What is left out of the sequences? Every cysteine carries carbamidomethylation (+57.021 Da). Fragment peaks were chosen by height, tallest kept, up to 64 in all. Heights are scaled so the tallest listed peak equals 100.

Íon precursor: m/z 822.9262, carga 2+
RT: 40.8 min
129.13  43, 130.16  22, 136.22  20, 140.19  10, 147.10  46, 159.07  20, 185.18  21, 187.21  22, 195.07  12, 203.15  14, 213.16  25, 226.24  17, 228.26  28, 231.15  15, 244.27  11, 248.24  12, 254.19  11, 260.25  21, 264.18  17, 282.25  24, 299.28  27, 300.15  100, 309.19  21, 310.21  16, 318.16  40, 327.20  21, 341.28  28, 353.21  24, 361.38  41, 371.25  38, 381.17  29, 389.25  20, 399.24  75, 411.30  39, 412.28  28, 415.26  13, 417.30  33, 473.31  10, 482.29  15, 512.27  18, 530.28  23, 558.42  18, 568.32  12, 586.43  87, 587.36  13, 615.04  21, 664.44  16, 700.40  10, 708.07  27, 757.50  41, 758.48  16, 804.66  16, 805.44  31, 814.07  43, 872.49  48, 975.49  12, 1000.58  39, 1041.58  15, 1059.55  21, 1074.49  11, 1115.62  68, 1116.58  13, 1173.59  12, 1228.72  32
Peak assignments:
  147.10 y1
  260.25 y2
  361.38 y3
  586.43 y5
  700.40 y6
  757.50 y7
  872.49 y8
  1000.58 y9
  1115.62 y10
  558.42 y10++
  1228.72 y11
  615.04 y11++
  664.44 y12++
  708.07 y13++
  231.15 b2
  318.16 b3
  417.30 b4
  530.28 b5
  473.31 b9++
  1059.55 b10
  129.13 y1-H2O
  213.16 b2-H2O
  300.15 b3-H2O
  399.24 b4-H2O
  512.27 b5-H2O
  1041.58 b10-H2O
  203.15 a2
  389.25 a4
  814.07 p-H2O++
  587.36 y5 isotope
  1116.58 y10 isotope
First choice: ETSVIDKDGNPQTLK (0.99)
Elemental formula: C69H117N19O27
Precursor mass error: +0.7 ppm
Measured neutral mass: 1643.838 Da
Order not shown by the fragments: E1-T2, P11-Q12

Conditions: Experimental condition: organism: Salmonella enterica serovar Typhimurium; material: cells; medium: M9CA medium with glucose. The digestion used trypsin. Instrument: Orbitrap Fusion Lumos. Fragment m/z values are accurate only to about 0.5.